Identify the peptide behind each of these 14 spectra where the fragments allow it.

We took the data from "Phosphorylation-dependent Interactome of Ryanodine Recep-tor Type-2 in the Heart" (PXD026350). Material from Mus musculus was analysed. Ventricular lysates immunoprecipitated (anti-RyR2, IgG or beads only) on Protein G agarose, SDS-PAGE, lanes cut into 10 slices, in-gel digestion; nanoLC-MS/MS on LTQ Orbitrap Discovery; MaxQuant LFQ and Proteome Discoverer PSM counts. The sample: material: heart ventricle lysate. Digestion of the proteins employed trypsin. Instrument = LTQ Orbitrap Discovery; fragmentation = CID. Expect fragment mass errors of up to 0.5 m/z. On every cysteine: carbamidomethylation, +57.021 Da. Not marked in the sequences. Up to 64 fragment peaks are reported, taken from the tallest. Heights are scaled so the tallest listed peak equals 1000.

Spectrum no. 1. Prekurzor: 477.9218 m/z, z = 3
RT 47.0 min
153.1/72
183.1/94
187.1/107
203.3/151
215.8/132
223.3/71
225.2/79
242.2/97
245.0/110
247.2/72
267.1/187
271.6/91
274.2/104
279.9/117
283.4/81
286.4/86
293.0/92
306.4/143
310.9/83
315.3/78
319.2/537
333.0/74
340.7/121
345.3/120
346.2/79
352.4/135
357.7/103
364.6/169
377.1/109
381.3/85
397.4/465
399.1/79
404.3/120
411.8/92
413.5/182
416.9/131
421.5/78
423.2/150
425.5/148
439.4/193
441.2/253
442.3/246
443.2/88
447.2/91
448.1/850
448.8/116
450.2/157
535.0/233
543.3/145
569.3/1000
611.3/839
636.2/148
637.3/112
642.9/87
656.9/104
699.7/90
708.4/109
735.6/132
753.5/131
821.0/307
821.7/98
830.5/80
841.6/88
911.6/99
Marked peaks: y3 +GSR at 319.2; y4 +E at 448.1; y5 +Y at 611.3; y5²⁺ at 306.4; y9²⁺ at 569.3; y10²⁺ +F at 642.9; b3 +FFK at 423.2; b5 +VW at 708.4; a2 at 267.1
Candidates:
1) FFKVWLYEGSR	0.99
Mods: none; Explained intensity: 36%; Precursor neutral mass: 1430.744 Da

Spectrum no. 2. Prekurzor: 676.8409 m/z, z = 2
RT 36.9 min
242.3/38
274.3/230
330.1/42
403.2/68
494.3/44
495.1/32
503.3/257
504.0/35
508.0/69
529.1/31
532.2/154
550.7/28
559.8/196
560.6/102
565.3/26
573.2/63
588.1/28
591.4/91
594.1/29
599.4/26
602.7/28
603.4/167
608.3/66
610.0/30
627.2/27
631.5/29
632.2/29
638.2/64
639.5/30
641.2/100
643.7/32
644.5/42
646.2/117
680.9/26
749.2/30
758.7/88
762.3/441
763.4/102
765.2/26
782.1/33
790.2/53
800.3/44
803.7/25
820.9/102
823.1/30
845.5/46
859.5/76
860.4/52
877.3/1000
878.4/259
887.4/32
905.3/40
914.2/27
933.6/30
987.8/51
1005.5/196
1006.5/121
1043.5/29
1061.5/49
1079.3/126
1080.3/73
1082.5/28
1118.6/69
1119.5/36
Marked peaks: y2 +VR at 274.3; y3 +E at 403.2; y4 +E at 532.2; y6 +TE at 762.3; y7 +D at 877.3; y8 +K at 1005.5; y8²⁺ at 503.3; y9 +L at 1118.6; y9²⁺ at 559.8; y10²⁺ +S at 603.4; b5 at 591.4; b3-H2O at 330.1; b5-H2O at 573.2; b9-H2O at 1061.5; y6+i at 763.4; y7+i at 878.4; y8+i at 1006.5; y9+i at 1119.5
Candidates:
1) FSLKDTEEEVR	0.99
Mods: none; Explained intensity: 62%; Precursor neutral mass: 1351.667 Da

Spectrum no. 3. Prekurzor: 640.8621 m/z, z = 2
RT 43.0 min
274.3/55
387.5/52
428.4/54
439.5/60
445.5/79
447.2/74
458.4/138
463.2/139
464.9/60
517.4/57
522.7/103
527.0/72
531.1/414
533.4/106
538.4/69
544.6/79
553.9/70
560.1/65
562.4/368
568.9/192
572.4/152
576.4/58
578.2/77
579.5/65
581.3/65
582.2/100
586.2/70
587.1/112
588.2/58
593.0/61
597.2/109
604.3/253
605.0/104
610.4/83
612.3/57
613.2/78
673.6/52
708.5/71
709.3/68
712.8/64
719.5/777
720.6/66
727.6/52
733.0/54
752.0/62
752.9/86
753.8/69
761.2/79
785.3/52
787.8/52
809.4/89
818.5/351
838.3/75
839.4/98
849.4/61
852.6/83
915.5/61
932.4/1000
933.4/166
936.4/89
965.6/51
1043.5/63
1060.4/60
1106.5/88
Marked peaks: y2 +VR at 274.3; y4 +AL at 458.4; y5 +N at 572.4; y6 +F at 719.5; y7 +V at 818.5; y8 +N at 932.4; y9²⁺ +K at 531.1; b4 at 463.2; b5 +V at 562.4; b10 at 1106.5; y8-NH3 at 915.5; y9-NH3 at 1043.5; y6+i at 720.6; y8+i at 933.4
Candidates:
1) GYKNVFNALVR	0.99
Mods: none; Explained intensity: 50%; Precursor neutral mass: 1279.710 Da

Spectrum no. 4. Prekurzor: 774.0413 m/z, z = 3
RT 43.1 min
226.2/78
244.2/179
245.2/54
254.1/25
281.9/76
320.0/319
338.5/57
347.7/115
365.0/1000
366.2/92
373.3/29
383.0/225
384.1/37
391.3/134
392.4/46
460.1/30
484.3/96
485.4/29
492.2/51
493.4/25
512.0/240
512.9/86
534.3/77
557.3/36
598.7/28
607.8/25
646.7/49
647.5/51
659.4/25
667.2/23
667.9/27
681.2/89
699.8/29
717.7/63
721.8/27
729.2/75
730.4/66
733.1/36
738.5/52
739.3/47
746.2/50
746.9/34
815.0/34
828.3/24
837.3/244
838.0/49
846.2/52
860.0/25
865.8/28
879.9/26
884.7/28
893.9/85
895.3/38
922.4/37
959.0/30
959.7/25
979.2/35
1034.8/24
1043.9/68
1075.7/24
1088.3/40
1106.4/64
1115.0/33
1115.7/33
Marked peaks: y6 at 534.3; y10 at 959.7; y11 +M[Oxidation] at 1106.4; y13²⁺ +EV at 667.9; b11²⁺ at 607.8; b12²⁺ +M[Oxidation] at 681.2; b16²⁺ at 893.9; b15²⁺ or b8-H2O at 837.3
Candidates:
1) ALGM[Oxidation]HETVMEVM[Oxidation]VNVLGGGESK	0.55
2) ALGMHETVM[Oxidation]EVM[Oxidation]VNVLGGGESK	0.40
Positional isomers that this scan does not fully resolve.
Precursor neutral mass: 2319.102 Da

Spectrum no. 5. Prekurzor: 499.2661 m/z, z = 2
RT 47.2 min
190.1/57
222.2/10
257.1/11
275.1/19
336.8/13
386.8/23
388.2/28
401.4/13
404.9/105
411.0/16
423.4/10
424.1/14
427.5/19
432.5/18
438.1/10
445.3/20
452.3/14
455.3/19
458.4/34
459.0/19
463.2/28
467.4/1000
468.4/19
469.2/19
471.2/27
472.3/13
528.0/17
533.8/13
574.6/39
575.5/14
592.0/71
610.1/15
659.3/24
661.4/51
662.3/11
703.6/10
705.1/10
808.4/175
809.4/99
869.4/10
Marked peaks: y3 +LKK at 388.2; y4 +W at 574.6; y5 +S at 661.4; y6 +F at 808.4; y6²⁺ at 404.9; b1 +[Acetyl]-M[Oxidation] at 190.1; y4+i at 575.5; y5+i at 662.3; y6+i at 809.4
Candidates:
1) [Acetyl]-M[Oxidation]FSWLKK	0.99
Mods: acetylation on the N-terminus and oxidation on M1; Explained intensity: 27%; Precursor neutral mass: 996.518 Da

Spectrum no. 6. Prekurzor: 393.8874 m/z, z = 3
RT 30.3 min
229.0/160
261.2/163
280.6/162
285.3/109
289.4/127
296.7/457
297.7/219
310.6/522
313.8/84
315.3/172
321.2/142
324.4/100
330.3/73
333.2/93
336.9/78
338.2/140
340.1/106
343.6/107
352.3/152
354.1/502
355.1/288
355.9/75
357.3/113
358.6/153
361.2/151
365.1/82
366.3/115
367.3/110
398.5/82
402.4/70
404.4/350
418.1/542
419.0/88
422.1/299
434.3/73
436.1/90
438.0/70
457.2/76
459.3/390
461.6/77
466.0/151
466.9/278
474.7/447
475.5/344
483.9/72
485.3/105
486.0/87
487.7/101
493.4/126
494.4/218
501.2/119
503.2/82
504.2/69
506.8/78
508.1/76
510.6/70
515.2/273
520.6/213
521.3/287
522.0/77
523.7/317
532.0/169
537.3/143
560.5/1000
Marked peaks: y4 at 459.3; y5 +T at 560.5; y6²⁺ +V at 330.3; y9²⁺ +FHV at 522.0; b3 +HFH at 422.1; b4 +V at 521.3; b5²⁺ +V at 310.6; b6²⁺ +T at 361.2
Candidates:
1) HFHVVTAVNR	0.99
Mods: none; Explained intensity: 24%; Precursor neutral mass: 1178.640 Da

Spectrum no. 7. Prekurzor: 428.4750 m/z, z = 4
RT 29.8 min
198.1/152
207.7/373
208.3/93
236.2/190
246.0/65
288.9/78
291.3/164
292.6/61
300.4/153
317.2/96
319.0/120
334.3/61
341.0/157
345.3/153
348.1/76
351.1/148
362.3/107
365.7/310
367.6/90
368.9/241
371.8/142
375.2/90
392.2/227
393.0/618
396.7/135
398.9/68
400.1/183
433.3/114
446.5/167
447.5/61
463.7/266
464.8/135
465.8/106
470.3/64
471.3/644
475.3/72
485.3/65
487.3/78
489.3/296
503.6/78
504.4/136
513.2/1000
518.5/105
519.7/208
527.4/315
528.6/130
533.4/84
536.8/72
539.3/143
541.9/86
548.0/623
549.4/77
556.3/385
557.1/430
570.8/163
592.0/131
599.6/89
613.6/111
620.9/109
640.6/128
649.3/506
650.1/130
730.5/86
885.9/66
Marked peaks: y2 +AR at 246.0; y3 +A at 317.2; y4²⁺ +P at 207.7; y5 +G at 471.3; y5²⁺ at 236.2; y8²⁺ +VSQ at 393.0; b9²⁺ at 463.7; b11²⁺ +VS at 557.1; b11³⁺ at 371.8; b12²⁺ +Q at 620.9; b13²⁺ +G at 649.3; b10-H2O²⁺ at 504.4; b11-H2O²⁺ at 548.0; b10²⁺ or b16³⁺ at 513.2
Candidates:
1) GKHAAFQADVSQGPAAR	0.99
Mods: none; Explained intensity: 44%; Precursor neutral mass: 1709.871 Da

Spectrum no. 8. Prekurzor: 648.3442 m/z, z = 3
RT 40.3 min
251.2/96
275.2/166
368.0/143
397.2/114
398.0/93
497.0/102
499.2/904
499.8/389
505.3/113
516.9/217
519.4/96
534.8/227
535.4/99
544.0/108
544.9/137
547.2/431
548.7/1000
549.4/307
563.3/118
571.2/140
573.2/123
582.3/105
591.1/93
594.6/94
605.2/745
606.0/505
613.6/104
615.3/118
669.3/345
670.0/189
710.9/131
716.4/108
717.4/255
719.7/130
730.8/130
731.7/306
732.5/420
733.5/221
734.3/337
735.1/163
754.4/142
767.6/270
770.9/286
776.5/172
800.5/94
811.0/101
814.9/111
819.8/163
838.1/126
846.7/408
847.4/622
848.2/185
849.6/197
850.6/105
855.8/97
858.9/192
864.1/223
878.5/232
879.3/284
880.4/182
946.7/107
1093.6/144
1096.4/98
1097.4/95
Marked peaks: y5 at 505.3; y7 +QT at 734.3; y8 +L at 847.4; y9 +V at 946.7; y10 +M[Oxidation] at 1093.6; y10²⁺ at 547.2; y16²⁺ at 846.7; b2 +LH at 251.2; b9²⁺ at 499.2; b10 +V at 1096.4; b10²⁺ at 548.7; b11²⁺ +L at 605.2; b12²⁺ +Q at 669.3; b13²⁺ +T at 719.7; b14²⁺ +I at 776.5; b15²⁺ +S at 819.8; y7+i at 735.1; y8+i at 848.2
Candidates:
1) LHDRGAAEM[Oxidation]VLQTISASK	0.99
Mods: oxidation on M9; Explained intensity: 43%; Precursor neutral mass: 1942.011 Da

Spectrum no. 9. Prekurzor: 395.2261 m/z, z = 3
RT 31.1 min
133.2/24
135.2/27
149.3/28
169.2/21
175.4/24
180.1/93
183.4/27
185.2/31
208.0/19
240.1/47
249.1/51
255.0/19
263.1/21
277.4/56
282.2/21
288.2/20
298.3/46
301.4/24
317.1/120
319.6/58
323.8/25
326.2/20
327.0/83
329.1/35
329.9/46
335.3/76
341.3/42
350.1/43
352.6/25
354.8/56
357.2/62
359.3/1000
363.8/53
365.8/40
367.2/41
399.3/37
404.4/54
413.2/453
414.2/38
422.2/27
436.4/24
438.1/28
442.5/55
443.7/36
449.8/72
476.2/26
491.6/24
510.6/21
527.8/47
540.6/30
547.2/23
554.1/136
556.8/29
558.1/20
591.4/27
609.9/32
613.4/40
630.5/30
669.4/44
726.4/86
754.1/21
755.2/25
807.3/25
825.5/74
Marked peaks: y3 +PSR at 359.3; y3²⁺ at 180.1; y10²⁺ at 556.8; b6 at 669.4; b7 +G at 726.4; b8²⁺ +V at 413.2; b6-NH3²⁺ at 327.0
Candidates:
1) ANRLVDGVPSR	0.99
Mods: none; Explained intensity: 45%; Precursor neutral mass: 1182.656 Da

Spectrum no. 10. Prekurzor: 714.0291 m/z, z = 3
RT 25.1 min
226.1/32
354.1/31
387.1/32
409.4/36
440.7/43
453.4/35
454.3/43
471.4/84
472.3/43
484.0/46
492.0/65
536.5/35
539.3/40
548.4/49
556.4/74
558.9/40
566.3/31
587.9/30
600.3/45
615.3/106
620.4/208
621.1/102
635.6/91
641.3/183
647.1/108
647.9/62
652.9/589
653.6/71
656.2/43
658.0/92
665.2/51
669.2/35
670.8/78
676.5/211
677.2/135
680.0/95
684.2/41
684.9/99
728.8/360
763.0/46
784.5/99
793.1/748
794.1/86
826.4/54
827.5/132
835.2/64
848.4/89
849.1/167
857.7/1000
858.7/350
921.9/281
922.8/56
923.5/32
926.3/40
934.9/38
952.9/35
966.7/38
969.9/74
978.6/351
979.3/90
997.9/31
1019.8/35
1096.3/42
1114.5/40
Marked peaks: y4 at 471.4; y5 +E at 600.3; y7 +PE at 826.4; y10²⁺ +KER at 620.4; y11²⁺ +E at 684.9; y12²⁺ +S at 728.8; y13²⁺ +E at 793.1; y14²⁺ +E at 857.7; y15²⁺ +K at 921.9; y16²⁺ +N at 978.6; y16³⁺ at 652.9; b11²⁺ at 658.0; b16²⁺ at 934.9; y4-NH3 at 454.3; y14-H2O²⁺ at 848.4; b5-NH3 at 539.3; y17³⁺ or y11-NH3²⁺ at 676.5
Candidates:
1) LANKEESEKERPEEQAPR	0.99
Mods: none; Explained intensity: 57%; Precursor neutral mass: 2139.065 Da

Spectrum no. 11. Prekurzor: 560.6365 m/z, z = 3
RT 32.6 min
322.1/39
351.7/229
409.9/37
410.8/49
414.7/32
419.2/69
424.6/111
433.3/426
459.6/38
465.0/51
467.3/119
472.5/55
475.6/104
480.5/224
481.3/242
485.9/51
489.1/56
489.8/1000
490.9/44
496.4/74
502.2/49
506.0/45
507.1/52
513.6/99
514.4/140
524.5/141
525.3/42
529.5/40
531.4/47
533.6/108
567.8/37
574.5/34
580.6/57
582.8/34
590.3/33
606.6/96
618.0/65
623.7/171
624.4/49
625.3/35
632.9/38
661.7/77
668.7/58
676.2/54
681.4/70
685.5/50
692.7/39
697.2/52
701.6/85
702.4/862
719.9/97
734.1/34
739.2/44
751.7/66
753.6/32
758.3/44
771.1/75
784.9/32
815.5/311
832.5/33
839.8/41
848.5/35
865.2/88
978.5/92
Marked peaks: y6²⁺ at 351.7; y7 +L at 815.5; y11²⁺ at 701.6; b6 at 865.2; b6²⁺ at 433.3; y8²⁺ or b7²⁺ at 489.8; y6 or b5 at 702.4; y8 or b7 at 978.5
Candidates:
1) DYYLFYLKSKSPR	0.95
Mods: none; Explained intensity: 45%; Precursor neutral mass: 1678.888 Da

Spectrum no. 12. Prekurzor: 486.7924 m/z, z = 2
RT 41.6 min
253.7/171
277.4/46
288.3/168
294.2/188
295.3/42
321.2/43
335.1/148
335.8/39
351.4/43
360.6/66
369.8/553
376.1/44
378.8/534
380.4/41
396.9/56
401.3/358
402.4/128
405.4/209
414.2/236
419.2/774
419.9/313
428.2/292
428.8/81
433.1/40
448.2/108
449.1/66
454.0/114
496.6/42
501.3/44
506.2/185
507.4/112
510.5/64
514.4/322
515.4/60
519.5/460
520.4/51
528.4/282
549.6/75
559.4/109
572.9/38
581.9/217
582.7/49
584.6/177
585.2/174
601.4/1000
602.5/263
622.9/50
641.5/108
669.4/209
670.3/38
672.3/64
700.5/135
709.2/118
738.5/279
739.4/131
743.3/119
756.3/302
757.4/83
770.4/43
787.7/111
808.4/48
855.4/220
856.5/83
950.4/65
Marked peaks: none made
Candidates: not identified
Precursor neutral mass: 971.570 Da

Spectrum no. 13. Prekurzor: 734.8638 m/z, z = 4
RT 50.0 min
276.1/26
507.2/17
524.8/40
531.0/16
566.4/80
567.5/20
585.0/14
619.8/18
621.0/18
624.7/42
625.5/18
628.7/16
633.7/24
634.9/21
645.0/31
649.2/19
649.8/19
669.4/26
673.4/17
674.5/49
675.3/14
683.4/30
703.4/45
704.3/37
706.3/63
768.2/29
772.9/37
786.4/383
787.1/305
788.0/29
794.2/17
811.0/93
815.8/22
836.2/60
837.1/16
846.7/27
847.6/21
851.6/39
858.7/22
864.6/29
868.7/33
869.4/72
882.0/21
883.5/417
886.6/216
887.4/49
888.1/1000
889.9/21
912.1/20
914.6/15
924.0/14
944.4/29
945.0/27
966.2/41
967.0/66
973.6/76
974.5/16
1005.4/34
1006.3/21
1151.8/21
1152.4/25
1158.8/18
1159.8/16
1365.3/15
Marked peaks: none made
Candidates: unidentified
Precursor neutral mass: 2935.426 Da

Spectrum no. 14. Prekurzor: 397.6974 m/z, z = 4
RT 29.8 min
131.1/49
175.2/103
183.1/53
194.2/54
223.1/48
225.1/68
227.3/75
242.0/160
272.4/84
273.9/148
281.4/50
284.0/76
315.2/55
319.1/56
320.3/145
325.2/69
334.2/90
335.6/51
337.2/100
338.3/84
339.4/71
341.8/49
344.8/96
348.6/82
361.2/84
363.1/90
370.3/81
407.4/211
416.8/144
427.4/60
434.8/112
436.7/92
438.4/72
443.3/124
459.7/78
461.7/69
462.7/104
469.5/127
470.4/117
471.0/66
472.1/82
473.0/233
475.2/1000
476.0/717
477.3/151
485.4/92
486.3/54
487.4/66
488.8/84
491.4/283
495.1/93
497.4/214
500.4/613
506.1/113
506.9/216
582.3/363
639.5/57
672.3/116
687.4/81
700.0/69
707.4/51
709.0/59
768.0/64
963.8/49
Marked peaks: y3²⁺ +IVR at 194.2; y4 +I at 500.4; y8²⁺ at 475.2; b4 at 361.2; b7²⁺ +DYG at 348.6; y3-NH3 at 370.3; y1 or b2 at 175.2; b3 or y2 at 273.9
Candidates:
1) SSVSDYGNYDIIVR	0.75
Precursor neutral mass: 1586.760 Da